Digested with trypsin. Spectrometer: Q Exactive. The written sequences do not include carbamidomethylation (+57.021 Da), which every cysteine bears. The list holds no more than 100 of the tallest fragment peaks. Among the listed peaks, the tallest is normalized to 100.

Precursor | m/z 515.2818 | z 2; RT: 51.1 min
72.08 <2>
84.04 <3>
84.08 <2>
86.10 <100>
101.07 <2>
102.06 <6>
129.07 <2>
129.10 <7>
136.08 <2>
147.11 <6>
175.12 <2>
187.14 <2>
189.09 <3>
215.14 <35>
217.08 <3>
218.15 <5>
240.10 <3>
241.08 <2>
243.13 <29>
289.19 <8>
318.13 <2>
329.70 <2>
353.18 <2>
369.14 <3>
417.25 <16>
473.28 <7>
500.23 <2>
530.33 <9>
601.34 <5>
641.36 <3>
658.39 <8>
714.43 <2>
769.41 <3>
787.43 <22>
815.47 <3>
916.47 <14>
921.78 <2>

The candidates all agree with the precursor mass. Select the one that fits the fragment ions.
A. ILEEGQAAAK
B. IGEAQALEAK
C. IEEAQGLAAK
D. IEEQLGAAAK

Choose D, IEEQLGAAAK. Ion matches (b and y): 4 for A, 3 for B, 8 for C and 11 for D.

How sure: 0.99
Identified fragments:
m/z 84.04: Imm-E-H2O
m/z 84.08: Imm-K-NH3
m/z 86.10: Imm-L/I
m/z 101.07: Imm-Q
m/z 102.06: Imm-E
m/z 129.07: internal GA
m/z 129.10: y_1-H2O+
m/z 147.11: y_1+
m/z 215.14: a_2+
m/z 218.15: y_2+
m/z 243.13: b_2+
m/z 289.19: y_3+
m/z 329.70: y_7++
m/z 417.25: y_5+
m/z 500.23: b_4+
m/z 530.33: y_6+
m/z 641.36: y_7-NH3+
m/z 658.39: y_7+
m/z 769.41: y_8-H2O+
m/z 787.43: y_8+
m/z 916.47: y_9+
Apparently also in the isolation window: SETIQGGALR [z=2] - y_1+ 175.12, b_2+ 217.08, b_3+ 318.13, y_5+ 473.28, y_6+ 601.34, y_7+ 714.43, y_8+ 815.47